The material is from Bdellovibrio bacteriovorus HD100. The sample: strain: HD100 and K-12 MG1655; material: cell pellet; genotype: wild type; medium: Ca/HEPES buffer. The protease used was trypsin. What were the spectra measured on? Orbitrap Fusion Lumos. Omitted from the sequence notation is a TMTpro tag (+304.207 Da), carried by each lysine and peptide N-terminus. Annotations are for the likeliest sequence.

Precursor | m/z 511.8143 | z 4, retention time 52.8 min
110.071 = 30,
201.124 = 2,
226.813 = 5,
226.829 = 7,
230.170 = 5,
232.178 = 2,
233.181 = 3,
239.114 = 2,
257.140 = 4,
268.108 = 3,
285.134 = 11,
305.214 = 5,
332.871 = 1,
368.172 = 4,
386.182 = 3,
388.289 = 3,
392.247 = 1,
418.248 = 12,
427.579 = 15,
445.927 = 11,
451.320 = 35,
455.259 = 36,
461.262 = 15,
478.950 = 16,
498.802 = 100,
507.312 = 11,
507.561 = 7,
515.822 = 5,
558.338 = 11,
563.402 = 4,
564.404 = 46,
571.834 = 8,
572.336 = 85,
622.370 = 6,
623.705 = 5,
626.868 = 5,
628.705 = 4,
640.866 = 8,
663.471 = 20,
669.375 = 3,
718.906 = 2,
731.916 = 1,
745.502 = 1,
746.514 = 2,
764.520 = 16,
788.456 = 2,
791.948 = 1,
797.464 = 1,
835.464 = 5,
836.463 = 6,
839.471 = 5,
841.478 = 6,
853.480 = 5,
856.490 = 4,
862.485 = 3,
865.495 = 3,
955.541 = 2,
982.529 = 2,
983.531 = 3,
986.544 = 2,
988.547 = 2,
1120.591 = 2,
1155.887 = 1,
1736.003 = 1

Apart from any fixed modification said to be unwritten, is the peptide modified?
No, there is none to report.

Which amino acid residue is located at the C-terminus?
It is lysine (K).

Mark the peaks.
[(451.320, "y1 +K"), (564.404, "y2 +I"), (663.471, "y3 +V"), (764.520, "y4 +T"), (392.247, "b1 +S"), (498.802, "b4++ +GKD"), (572.336, "b5++ +F"), (640.866, "b6++ +H"), (427.579, "b6+++"), (461.262, "b7+++ +T"), (797.464, "b9++ +VI"), (746.514, "y4-H2O"), (515.822, "y6-H2O++"), (731.916, "b8-H2O++"), (788.456, "b9-H2O++"), (507.312, "prec-H2O++++"), (507.561, "prec-NH3++++"), (201.124, "int. TV"), (239.114, "int. HT"), (257.140, "int. FH-CO"), (285.134, "int. FH"), (368.172, "int. FHT-H2O"), (386.182, "int. FHT"), (110.071, "imm(H)"), (305.214, "tag ion")]

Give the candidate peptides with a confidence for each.
SGKDFHTVIK
Match confidence: 99%
Not ruled out: -